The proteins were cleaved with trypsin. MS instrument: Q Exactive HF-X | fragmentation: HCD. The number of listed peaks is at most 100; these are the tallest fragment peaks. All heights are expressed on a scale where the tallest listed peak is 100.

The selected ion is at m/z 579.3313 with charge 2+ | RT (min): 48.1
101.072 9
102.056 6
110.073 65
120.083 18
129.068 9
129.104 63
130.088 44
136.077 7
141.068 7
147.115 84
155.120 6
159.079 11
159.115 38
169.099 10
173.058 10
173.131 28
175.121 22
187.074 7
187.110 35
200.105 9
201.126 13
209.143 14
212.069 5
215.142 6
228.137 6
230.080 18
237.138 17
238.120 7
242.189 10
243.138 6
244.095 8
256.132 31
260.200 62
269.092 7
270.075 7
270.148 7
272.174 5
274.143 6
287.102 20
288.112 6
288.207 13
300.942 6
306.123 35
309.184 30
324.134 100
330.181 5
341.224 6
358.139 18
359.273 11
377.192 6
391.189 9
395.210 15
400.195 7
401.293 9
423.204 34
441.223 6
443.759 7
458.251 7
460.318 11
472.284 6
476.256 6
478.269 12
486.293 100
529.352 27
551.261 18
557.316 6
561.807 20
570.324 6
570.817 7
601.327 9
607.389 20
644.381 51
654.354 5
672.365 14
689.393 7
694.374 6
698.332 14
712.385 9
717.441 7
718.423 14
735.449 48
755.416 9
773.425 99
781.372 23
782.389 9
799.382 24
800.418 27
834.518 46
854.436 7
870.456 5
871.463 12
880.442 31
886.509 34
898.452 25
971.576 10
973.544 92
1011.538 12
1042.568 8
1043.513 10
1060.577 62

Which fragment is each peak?
147.12 y1 +K, 260.20 y2 +L, 359.27 y3 +V, 460.32 y4 +T, 607.39 y5 +F, 735.45 y6 +Q, 834.52 y7 +V, 971.58 y8 +H, 486.29 y8^2, 187.07 b2 +GE, 324.13 b3 +H, 423.20 b4 +V, 551.26 b5 +Q, 698.33 b6 +F, 799.38 b7 +T, 400.20 b7^2, 898.45 b8 +V, 1011.54 b9 +L, 129.10 y1-H2O, 130.09 y1-NH3, 242.19 y2-H2O, 717.44 y6-H2O, 718.42 y6-NH3, 306.12 b3-H2O, 781.37 b7-H2O, 391.19 b7-H2O^2, 880.44 b8-H2O, 159.08 a2, 395.21 a4, 870.46 a8, 570.32 precursor-H2O^2, 570.82 precursor-NH3^2, 173.13 internal TV-CO, 201.13 internal TV, 209.14 internal HV-CO, 228.14 internal VQ, 237.14 internal HV, 476.26 internal VQFT, 101.07 immonium Q, 102.06 immonium E, 110.07 immonium H, 120.08 immonium F

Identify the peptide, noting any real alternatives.
GEHVQFTVLK
Assignment confidence: 90%